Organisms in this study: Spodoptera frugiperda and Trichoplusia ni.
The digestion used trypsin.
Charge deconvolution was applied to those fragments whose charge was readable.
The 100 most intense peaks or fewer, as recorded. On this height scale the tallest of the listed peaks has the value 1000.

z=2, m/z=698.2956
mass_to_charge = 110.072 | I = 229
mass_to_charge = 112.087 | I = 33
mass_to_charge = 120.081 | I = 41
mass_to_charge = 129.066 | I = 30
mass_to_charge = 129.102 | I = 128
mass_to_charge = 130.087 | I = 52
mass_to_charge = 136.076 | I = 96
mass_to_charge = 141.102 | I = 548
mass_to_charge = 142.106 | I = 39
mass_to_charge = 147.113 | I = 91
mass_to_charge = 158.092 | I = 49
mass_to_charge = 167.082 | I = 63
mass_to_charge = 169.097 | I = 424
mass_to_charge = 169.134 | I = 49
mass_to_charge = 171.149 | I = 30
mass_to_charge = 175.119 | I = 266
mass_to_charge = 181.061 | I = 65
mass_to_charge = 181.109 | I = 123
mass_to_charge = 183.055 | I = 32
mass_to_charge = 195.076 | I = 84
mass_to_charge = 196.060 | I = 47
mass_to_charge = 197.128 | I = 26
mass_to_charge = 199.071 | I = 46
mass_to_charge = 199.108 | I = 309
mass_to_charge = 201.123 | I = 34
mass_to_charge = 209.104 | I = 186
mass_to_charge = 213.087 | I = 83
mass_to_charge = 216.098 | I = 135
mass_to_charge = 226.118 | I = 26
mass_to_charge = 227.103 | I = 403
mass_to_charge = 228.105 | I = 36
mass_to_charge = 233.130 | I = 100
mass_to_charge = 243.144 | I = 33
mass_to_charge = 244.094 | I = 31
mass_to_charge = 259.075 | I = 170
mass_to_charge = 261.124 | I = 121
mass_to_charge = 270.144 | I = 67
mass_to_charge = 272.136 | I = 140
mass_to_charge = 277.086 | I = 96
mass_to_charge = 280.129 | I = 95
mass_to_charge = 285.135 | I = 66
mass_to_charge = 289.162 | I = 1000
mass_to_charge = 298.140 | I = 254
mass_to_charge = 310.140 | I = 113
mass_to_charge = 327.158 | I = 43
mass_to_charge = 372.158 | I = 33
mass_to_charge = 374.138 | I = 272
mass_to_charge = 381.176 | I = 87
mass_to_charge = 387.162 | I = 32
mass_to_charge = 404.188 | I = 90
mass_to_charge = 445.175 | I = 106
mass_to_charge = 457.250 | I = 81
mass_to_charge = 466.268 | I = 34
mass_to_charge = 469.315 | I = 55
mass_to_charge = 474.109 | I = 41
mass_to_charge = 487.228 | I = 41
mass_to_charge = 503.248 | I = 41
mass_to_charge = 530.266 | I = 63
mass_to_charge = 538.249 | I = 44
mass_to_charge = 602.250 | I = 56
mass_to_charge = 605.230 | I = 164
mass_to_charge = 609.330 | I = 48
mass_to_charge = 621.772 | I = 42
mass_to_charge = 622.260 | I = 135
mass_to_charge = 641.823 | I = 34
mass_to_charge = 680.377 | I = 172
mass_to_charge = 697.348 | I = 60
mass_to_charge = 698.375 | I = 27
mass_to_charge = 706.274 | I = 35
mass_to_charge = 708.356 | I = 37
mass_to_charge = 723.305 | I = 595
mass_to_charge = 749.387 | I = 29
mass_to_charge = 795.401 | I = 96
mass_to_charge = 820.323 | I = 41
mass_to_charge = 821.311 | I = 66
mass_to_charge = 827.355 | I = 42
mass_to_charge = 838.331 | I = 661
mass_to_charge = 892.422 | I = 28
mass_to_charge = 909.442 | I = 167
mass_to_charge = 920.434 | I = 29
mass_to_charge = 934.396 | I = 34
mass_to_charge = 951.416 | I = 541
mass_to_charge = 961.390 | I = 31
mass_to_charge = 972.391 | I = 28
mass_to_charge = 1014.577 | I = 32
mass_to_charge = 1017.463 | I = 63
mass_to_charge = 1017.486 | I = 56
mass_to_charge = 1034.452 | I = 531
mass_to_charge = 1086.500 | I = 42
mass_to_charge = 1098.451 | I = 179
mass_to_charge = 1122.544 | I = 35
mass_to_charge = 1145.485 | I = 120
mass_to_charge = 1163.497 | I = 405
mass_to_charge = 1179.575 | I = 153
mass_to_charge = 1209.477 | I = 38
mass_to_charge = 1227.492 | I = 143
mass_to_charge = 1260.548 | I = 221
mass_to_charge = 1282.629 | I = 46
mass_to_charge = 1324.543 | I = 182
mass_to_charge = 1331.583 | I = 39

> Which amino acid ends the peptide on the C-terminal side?
Arginine [R].

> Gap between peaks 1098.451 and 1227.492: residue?
The gap equals 129.041 and corresponds to glutamate (E), which has a residue mass of 129.043.

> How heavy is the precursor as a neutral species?
It is 1394.577 Da, since (m/z − 1.00728) × 2 gives that value.

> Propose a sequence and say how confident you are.
APEM(ox)LDTW(diox)DNR
Assignment confidence: 90%
Other candidates: nothing close

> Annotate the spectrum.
[(112.087, "Imm-R-NH3"), (141.102, "a2"), (142.106, "a2 13C"), (158.092, "y1-NH3"), (169.097, "b2"), (175.119, "y1"), (199.108, "internal PE-CO"), (227.103, "internal PE"), (228.105, "internal PE 13C"), (233.130, "internal M(ox)L-CO"), (259.075, "internal EM(ox)-H2O"), (261.124, "internal M(ox)L"), (270.144, "a3"), (272.136, "y2-NH3"), (277.086, "internal EM(ox)"), (280.129, "b3-H2O"), (289.162, "y2"), (298.140, "b3"), (374.138, "internal PEM(ox)"), (381.176, "b4-CH4SO"), (387.162, "y3-NH3"), (404.188, "y3"), (445.175, "b4"), (602.250, "internal PEM(ox)LD"), (605.230, "y4-NH3"), (622.260, "y4"), (706.274, "y5-NH3"), (723.305, "y5"), (820.323, "y6-H2O"), (821.311, "y6-NH3"), (838.331, "y6"), (934.396, "y7-NH3"), (951.416, "y7"), (1034.452, "y8-CH4SO"), (1098.451, "y8"), (1163.497, "y9-CH4SO"), (1209.477, "y9-H2O"), (1227.492, "y9"), (1260.548, "y10-CH4SO"), (1324.543, "y10")]

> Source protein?
Cyclin-G-associated kinase (LOC118262157, A0A9R0E2S4, Spodoptera frugiperda), residues 223 to 233 (other genes whose proteins hold it: 2).

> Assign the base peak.
m/z 289.162 = y2; the last 2 residues (NR), charge 1+.

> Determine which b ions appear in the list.
b2, b3 and b4.